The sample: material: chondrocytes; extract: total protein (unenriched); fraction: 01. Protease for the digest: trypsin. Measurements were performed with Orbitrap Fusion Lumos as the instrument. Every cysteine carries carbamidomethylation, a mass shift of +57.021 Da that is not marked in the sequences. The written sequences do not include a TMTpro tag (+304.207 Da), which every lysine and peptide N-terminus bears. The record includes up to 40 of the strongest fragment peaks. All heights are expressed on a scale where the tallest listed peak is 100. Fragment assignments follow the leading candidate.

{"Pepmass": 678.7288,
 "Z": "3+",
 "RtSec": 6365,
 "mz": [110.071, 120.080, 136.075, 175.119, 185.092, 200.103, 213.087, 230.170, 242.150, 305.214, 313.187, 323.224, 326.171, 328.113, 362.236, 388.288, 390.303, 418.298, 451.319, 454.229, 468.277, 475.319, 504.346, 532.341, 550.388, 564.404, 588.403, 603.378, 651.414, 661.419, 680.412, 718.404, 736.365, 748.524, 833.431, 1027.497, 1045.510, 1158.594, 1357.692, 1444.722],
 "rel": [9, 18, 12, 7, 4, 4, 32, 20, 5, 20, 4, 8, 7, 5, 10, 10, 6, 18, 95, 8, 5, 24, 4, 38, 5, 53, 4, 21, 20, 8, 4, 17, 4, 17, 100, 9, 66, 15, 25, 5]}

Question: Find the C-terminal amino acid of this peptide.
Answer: Lysine, written K.

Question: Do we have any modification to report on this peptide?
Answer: None.

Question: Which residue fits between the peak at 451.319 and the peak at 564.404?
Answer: The gap equals 113.085 and corresponds to leucine or isoleucine (L/I), which has a residue mass of 113.084.

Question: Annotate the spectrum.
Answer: int(DP-CO) 185.092, int(QA) 200.103, int(DP) 213.087, int(LQ) 242.150, tag ion 305.214, int(LQA) 313.187, int(PDL) 326.171, int(DDP) 328.113, b(1) 362.236, y(1) 451.319, int(PDLQ) 454.229, b(2) 475.319, y(2) 564.404, b(3) 603.378, b(4) 718.404, y(4) 748.524, b(5) 833.431, b(7)-H2O 1027.497, b(7) 1045.510, b(8) 1158.594, b(10) 1357.692

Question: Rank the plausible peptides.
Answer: GLQDDPDLQALLK
Confidence in the match: 0.99
Close rivals: nothing close

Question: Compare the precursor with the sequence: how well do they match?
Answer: The theoretical value, m/z 678.7291, yields a relative error of -0.4 ppm.

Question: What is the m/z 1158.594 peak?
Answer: For m/z 1158.594, the assignment is b(8): the first 8 residues (GLQDDPDL), charge 1+.

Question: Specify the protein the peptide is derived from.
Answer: 1-phosphatidylinositol 4,5-bisphosphate phosphodiesterase delta-1 (Plcd1, Q8R3B1), residues 12 to 24.

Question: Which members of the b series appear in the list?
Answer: b1, b2, b3, b4, b5, b7, b8 and b10.